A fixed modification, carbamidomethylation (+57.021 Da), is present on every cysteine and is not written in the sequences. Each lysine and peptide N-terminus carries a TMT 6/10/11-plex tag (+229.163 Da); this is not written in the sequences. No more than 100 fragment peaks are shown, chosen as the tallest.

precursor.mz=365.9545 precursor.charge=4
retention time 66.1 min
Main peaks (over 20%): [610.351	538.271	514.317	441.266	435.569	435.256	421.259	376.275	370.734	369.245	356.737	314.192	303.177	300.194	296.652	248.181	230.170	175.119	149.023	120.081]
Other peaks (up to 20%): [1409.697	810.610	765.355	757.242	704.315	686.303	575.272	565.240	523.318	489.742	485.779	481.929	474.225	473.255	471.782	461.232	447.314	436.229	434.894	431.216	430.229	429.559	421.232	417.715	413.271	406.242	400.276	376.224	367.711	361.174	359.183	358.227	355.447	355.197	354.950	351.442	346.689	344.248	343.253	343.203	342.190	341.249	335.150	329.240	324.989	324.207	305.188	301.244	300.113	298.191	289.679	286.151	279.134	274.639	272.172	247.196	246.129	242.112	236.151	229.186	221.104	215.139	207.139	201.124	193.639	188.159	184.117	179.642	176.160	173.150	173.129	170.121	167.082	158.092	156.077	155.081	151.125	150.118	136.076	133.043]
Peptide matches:
1. RPGSLETCRR (prob. 0.99)
PTMs: only the fixed ones
Chemical formula: C56[13C]4H106N21[15N]O18S
Mass error: +0.6 ppm
Explained intensity: 38%
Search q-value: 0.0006
Organism: Homo sapiens
Observed mass: 1459.789 Da
Interpreted peaks: imm. C(cam) (133.043), y1-NH3 (158.092), y1 (175.119), b1^2 (193.639), cleaved tag (230.170), int PGS (242.112), y3^2 (246.129), y4^2 (296.652), b4-H2O^2 (305.188), b4^2 (314.192), int PGSL (355.197), y9^3 (359.183), y5^2 (361.174), b5^2 (370.734), y6^2 (417.715), int SLET (431.216), b6^2 (435.256), y7^2 (461.232), y3-NH3 (474.225), b7^2 (485.779), y8^2 (489.742), b3-NH3 (523.318), y9^2 (538.271), y4-NH3 (575.272), b4-NH3 (610.351), y5-NH3 (704.315)

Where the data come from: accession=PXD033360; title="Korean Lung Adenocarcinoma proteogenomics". Organism: Homo sapiens. Sample details: material: lung tissue; clinical group: never-smoker lung adenocarcinoma without EGFR or ALK alteration; extract: tryptic peptides, high-pH reversed-phase fraction, global proteome; fraction: 9. Cleavage enzyme: trypsin. The fragmentation method was HCD, and the measurements were made on Q Exactive.